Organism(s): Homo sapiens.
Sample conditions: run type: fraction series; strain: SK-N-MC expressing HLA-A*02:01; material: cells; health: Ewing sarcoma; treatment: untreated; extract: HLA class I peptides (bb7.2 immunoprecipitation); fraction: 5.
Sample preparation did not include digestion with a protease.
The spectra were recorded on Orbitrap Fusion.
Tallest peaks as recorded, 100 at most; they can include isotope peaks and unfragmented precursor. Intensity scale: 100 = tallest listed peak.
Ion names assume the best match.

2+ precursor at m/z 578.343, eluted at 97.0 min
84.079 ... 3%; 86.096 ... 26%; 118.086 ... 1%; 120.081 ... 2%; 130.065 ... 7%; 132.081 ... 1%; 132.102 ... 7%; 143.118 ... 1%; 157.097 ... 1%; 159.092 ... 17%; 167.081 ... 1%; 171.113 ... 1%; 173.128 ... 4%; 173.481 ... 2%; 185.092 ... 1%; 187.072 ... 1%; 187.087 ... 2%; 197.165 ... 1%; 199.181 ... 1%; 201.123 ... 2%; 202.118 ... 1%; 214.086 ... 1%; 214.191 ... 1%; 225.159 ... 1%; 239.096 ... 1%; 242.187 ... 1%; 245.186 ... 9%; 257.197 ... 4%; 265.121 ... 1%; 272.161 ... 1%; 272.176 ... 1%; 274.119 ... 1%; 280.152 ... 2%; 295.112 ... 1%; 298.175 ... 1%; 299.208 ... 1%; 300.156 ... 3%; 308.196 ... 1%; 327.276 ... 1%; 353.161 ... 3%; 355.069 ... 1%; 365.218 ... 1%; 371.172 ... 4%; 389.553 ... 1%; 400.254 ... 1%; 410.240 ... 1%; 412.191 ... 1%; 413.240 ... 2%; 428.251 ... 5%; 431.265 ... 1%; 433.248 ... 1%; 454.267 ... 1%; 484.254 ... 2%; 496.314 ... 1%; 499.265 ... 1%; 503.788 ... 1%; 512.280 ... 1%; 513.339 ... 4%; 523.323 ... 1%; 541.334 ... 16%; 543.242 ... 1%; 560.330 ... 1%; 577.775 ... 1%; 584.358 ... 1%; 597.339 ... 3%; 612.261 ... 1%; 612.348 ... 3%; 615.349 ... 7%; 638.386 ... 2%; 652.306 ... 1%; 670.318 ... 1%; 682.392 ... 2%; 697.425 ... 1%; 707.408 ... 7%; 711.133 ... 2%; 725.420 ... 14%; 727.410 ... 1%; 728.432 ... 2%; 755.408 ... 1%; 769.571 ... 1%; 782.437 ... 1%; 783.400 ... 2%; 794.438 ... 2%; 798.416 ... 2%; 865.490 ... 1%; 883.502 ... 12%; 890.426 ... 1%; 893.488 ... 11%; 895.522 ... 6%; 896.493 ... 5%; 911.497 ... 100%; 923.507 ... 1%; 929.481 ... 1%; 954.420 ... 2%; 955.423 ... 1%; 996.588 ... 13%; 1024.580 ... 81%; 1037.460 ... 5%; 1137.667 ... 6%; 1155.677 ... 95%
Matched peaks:
mz,ion
132.102,y_1 +L
245.186,y_2 +I
431.265,y_3 +W
615.349,y_5 +PS
728.432,y_6 +L
242.187,b_2 +KL
299.208,b_3 +G
428.251,b_4 +E
541.334,b_5 +L
638.386,b_6 +P
725.420,b_7 +S
911.497,b_8 +W
1024.580,b_9 +I
597.339,y_5-H2O
896.493,y_8-H2O
225.159,b_2-NH3
410.240,b_4-H2O
523.323,b_5-H2O
707.408,b_7-H2O
893.488,b_8-H2O
503.788,b_9-H2O^2
214.191,a_2
400.254,a_4
513.339,a_5
697.425,a_7
883.502,a_8
996.588,a_9
1155.677,precursor
143.118,LG-CO internal
157.097,PS-CO internal
167.081,PS-H2O internal
171.113,LG internal
185.092,PS internal
187.072,GE internal
274.119,SW internal
298.175,LPS internal
300.156,LGE internal
353.161,PSW-H2O internal
371.172,PSW internal
413.240,LGEL internal
484.254,LPSW internal
86.096,L/I immonium
159.092,W immonium
Proposed sequence: KLGELPSWIL [0.99]
Elemental formula: C56H90N12O14
Cleavages seen: 8 of 9
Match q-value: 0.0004
Measured neutral mass: 1154.671 Da
Likely also present: SIADADGLFM[+15.9949]V/2 at m/z 577.78, with y_1 118.086, b_2 201.123, y_2 265.121, b_3 272.161, y_3 412.191, b_9 890.426, y_9 954.420, b_10 1037.460